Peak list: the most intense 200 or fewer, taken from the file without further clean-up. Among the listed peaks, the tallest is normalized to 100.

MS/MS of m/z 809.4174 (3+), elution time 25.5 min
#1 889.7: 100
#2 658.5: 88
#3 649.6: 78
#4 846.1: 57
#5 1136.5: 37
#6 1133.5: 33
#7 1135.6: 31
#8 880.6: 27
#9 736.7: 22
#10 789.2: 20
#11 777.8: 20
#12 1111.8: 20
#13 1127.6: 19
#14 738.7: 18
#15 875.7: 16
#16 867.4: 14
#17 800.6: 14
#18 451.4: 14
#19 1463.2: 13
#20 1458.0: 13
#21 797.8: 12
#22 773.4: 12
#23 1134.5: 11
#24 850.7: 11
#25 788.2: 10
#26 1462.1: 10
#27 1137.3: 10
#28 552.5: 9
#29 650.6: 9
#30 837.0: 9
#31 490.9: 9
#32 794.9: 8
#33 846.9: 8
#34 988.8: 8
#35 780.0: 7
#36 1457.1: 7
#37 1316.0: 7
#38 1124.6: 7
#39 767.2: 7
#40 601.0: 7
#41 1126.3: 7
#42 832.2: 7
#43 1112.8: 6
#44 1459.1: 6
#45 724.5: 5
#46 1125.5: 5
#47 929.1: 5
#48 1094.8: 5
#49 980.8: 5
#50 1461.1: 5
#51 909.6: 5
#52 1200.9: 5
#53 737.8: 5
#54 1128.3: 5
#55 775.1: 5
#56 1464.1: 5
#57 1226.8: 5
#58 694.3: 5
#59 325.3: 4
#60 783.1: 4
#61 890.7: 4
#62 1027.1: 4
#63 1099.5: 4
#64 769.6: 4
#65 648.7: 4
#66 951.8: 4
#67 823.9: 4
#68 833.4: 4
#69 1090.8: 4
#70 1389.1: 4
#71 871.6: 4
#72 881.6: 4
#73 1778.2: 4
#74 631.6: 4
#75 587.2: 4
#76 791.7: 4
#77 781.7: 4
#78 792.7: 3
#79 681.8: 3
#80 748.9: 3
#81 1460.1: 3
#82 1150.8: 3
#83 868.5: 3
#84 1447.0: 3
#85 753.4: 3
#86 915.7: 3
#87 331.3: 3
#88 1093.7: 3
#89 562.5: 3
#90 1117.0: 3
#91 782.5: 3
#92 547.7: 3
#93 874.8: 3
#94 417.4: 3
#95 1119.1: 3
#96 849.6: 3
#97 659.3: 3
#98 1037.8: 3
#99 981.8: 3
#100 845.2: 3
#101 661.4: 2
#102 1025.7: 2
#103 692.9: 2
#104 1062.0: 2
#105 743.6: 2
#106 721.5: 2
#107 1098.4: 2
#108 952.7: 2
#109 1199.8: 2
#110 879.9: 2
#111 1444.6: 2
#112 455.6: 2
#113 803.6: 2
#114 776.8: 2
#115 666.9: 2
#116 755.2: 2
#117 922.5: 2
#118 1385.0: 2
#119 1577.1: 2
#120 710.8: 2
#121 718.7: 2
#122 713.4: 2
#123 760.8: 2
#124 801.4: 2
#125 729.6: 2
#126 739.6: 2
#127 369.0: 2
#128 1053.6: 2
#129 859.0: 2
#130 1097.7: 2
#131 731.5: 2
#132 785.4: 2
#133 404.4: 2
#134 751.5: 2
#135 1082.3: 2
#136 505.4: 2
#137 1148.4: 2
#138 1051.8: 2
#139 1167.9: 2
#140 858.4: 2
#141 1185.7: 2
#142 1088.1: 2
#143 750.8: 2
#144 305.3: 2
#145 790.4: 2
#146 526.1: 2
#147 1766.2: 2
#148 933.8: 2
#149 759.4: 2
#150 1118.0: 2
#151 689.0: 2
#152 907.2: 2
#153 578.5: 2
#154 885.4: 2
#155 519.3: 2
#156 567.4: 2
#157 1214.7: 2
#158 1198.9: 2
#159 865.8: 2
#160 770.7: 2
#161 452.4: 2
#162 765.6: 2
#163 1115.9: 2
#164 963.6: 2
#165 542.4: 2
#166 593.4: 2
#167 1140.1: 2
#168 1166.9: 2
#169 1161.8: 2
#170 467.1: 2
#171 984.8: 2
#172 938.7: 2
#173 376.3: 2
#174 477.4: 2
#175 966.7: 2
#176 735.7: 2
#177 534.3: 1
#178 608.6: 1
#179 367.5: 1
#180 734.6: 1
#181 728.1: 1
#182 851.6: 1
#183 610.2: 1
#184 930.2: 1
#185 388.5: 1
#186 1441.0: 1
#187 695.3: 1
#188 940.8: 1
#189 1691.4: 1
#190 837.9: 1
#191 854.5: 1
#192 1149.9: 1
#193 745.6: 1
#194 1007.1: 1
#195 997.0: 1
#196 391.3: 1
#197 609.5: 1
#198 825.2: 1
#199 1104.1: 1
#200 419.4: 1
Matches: {"[+304.2071]-RAETFAGYDC[+57.0215]TNSPTK[+304.2071]": "99%"}
Backbone bonds with an ion: 11 of 15
From protein: Rho guanine nucleotide exchange factor 18 (ARHGEF18, Q6ZSZ5)
Species: Homo sapiens
Measured neutral mass: 2425.230 Da
Stretches of unproven order: R1-F5
Peak assignments: 889.7 b13^2 | 658.5 b9^2 | 649.6 y3 | 846.1 b12^2 | 880.6 b13-H2O^2 | 736.7 y4 | 789.2 b11^2 | 1111.8 y7 | 738.7 b10^2 | 451.4 y1 | 850.7 y5 | 552.5 y2 | 650.6 y3 isotope | 837.0 b12-H2O^2 | 490.9 b6^2 | 601.0 b8^2 | 1112.8 y7 isotope | 980.8 b6 | 909.6 b5 | 737.8 y4 isotope | 1226.8 y8 | 951.8 y6 | 1447.0 y10 | 1093.7 y7-H2O | 1037.8 b7 | 981.8 b6 isotope | 452.4 y1 isotope | 851.6 y5 isotope

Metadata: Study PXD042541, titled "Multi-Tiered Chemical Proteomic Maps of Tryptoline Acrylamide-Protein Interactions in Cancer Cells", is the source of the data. Species of origin: Homo sapiens. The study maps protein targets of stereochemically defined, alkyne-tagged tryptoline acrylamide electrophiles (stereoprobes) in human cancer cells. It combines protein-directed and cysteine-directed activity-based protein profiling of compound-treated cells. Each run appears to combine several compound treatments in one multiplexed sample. Sample details: strain: Ramos; material: cells. Digestion was done with trypsin. For these spectra the fragmentation method was CID. Fragments were measured at unit resolution, so match them within 0.5 m/z.